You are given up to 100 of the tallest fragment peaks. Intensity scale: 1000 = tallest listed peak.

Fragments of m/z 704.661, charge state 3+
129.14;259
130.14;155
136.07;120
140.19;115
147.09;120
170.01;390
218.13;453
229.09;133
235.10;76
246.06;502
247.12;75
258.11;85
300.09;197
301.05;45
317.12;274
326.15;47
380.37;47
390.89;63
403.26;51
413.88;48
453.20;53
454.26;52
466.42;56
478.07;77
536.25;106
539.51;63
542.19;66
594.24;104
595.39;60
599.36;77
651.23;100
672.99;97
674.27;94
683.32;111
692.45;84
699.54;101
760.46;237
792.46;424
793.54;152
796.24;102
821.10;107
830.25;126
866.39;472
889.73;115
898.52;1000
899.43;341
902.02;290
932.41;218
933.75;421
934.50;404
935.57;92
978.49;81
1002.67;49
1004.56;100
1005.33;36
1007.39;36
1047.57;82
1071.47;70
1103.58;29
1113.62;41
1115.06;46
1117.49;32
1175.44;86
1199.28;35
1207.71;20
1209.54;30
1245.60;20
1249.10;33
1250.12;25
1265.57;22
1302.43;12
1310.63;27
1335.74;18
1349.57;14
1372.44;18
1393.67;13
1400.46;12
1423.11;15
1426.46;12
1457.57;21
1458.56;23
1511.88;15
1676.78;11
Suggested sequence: NMAPDLRQDFNM[+15.9949]MEQKK (confidence 55%); or NMAPDLRQDFNMM[+15.9949]EQKK (confidence 40%)
Too few site-determining ions to place the modification firmly.
Organism: Mus musculus
Observed mass: 2110.961 Da
Peak identities for the first candidate:
129.14: y(1)-H2O
147.09: y(1)
218.13: a(2)
229.09: b(2)-NH3
246.06: b(2)
258.11: y(2)-NH3
300.09: b(3)-NH3
317.12: b(3)
403.26: y(3)
536.25: y(8)²⁺
594.24: y(9)²⁺
599.36: y(14)³⁺
792.46: y(12)²⁺
889.73: y(14)-H2O²⁺ or y(14)-NH3²⁺
898.52: y(14)²⁺
933.75: y(15)²⁺
1071.47: y(8)
1302.43: b(11)

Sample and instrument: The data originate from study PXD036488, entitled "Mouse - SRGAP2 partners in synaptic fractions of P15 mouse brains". The biological material was derived from Mus musculus. Recorded for this sample: strain: Swiss; material: brain synaptic membrane fraction; time: postnatal day 15; extract: co-immunoprecipitation, on-bead tryptic digest. Peptides were generated by digestion with trypsin. The measurements used Orbitrap Fusion as the mass spectrometer and HCD for fragmentation. MS2 resolution: low (0.5 m/z tolerance).